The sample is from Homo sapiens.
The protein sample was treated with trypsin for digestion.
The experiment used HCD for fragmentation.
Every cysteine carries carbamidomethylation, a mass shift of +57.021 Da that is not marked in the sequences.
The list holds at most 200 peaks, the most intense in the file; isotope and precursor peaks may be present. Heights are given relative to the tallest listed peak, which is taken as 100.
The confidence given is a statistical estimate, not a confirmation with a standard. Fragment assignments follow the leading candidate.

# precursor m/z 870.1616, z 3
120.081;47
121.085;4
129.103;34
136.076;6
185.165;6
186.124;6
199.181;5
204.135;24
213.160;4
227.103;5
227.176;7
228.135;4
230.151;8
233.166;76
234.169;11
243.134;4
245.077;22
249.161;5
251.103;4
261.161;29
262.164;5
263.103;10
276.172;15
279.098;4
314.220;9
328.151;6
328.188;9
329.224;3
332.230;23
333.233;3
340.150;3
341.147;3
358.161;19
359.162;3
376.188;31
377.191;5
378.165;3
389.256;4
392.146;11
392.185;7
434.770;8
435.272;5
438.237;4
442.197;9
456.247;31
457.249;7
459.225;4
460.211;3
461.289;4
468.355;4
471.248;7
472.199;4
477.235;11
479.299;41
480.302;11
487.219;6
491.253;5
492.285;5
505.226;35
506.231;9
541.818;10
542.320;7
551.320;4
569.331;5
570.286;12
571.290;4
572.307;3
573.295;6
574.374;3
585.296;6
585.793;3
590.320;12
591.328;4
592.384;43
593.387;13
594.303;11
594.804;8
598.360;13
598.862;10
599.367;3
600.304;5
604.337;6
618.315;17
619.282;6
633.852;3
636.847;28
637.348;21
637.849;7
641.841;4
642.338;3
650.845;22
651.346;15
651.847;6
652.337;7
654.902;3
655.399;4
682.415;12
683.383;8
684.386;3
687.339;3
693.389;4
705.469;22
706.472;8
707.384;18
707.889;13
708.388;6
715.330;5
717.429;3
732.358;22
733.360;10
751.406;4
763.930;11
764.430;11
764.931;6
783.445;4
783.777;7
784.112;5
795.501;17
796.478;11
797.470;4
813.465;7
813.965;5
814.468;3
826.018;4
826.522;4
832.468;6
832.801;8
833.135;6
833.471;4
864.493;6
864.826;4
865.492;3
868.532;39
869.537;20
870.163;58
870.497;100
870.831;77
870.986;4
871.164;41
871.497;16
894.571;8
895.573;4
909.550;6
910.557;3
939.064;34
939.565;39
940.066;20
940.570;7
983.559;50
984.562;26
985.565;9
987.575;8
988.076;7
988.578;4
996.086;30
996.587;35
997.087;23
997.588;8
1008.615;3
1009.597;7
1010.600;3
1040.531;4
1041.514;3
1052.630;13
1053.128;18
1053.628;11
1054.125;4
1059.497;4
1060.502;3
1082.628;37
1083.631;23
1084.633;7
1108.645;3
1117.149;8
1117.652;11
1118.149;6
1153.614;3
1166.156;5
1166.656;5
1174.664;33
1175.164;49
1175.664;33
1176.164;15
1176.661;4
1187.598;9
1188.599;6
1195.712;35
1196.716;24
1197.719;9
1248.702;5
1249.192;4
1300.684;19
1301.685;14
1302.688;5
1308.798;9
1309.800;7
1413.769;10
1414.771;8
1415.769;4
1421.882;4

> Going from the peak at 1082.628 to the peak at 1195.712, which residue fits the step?
Observed 113.084, residue mass 113.084, matched to leucine or isoleucine (L/I).

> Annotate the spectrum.
imm F 120.081, imm F iso1 121.085, y1-H2O 129.103, imm Y 136.076, internal-LV-CO 185.165, y2-H2O 186.124, internal-LI-CO 199.181, y2 204.135, internal-LV 213.160, internal-PE 227.103, internal-LI 227.176, internal-IN 228.135, internal-TK 230.151, a2 233.166, a2 iso1 234.169, internal-EI 243.134, internal-DE 245.077, internal-DY-CO 251.103, b2 261.161, b2 iso1 262.164, internal-FD 263.103, internal-FK 276.172, internal-DY 279.098, y3-H2O 314.220, internal-PET 328.151, internal-LVD 328.188, y3 332.230, y3 iso1 333.233, internal-DEI-H2O 340.150, internal-NPE 341.147, internal-DEI 358.161, internal-DEI iso1 359.162, b3 376.188, b3 iso1 377.191, internal-VDY 378.165, internal-LFK 389.256, internal-FDE 392.146, internal-DYI 392.185, y7²⁺ 434.770, y7²⁺ iso1 435.272, internal-NPET 442.197, internal-PETK 456.247, internal-PETK iso1 457.249, y4-H2O 461.289, internal-KLIL 468.355, a4 477.235, y4 479.299, y4 iso1 480.302, b4-H2O 487.219, internal-LVDY 491.253, y8²⁺ 492.285, b4 505.226, b4 iso1 506.231, y9²⁺ 541.818, y9²⁺ iso1 542.320, internal-PETKL 569.331, b10-H2O²⁺ 585.296, b10-H2O²⁺ iso1 585.793, a5 590.320, a5 iso1 591.328, y5 592.384, y5 iso1 593.387, b10²⁺ 594.303, b10²⁺ iso1 594.804, y10²⁺ 598.360, y10²⁺ iso1 598.862, y10²⁺ iso2 599.367, b5-H2O 600.304, b5 618.315, b11-H2O²⁺ 641.841, b11-H2O²⁺ iso1 642.338, b11²⁺ 650.845, b11²⁺ iso1 651.346, b11²⁺ iso2 651.847, y11²⁺ 654.902, y11²⁺ iso1 655.399, internal-PETKLI 682.415, y6 705.469, y6 iso1 706.472, b12²⁺ 707.384, b12²⁺ iso1 707.889, b12²⁺ iso2 708.388, b6-NH3 715.330, b6 732.358, b6 iso1 733.360, b13²⁺ 763.930, b13²⁺ iso1 764.430, b13²⁺ iso2 764.931, y20³⁺ 783.445, y20³⁺ iso1 783.777, y20³⁺ iso2 784.112, b14²⁺ 813.465, b14²⁺ iso1 813.965, b14²⁺ iso2 814.468, y14²⁺ 826.018, y14²⁺ iso1 826.522, y21³⁺ 832.468, y21³⁺ iso1 832.801, y21³⁺ iso2 833.135, y21³⁺ iso3 833.471, prec-NH3³⁺ 864.493, prec-NH3³⁺ iso1 864.826, y7 868.532, y7 iso1 869.537, prec³⁺ 870.163, prec³⁺ iso1 870.497, prec³⁺ iso2 870.831, prec³⁺ iso3 871.164, y16²⁺ 939.064, y16²⁺ iso1 939.565, y16²⁺ iso2 940.066, y16²⁺ iso3 940.570, y8 983.559, y8 iso1 984.562, y8 iso2 985.565, y17-NH3²⁺ 987.575, y17-NH3²⁺ iso1 988.076, y17-NH3²⁺ iso2 988.578, y17²⁺ 996.086, y17²⁺ iso1 996.587, y17²⁺ iso2 997.087, y17²⁺ iso3 997.588, y18²⁺ 1052.630, y18²⁺ iso1 1053.128, y18²⁺ iso2 1053.628, y18²⁺ iso3 1054.125, b9 1059.497, b9 iso1 1060.502, y9 1082.628, y9 iso1 1083.631, y9 iso2 1084.633, y19-NH3²⁺ 1108.645, y19²⁺ 1117.149, y19²⁺ iso1 1117.652, y19²⁺ iso2 1118.149, y20-NH3²⁺ 1166.156, y20-NH3²⁺ iso1 1166.656, y20²⁺ 1174.664, y20²⁺ iso1 1175.164, y20²⁺ iso2 1175.664, y20²⁺ iso3 1176.164, b10 1187.598, b10 iso1 1188.599, y10 1195.712, y10 iso1 1196.716, y10 iso2 1197.719, b11 1300.684, b11 iso1 1301.685, b11 iso2 1302.688, y11 1308.798, y11 iso1 1309.800, b12 1413.769, b12 iso1 1414.771, b12 iso2 1415.769, y12 1421.882

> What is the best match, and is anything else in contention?
1. LFDEINPETKLILVDYILFKGK (99%)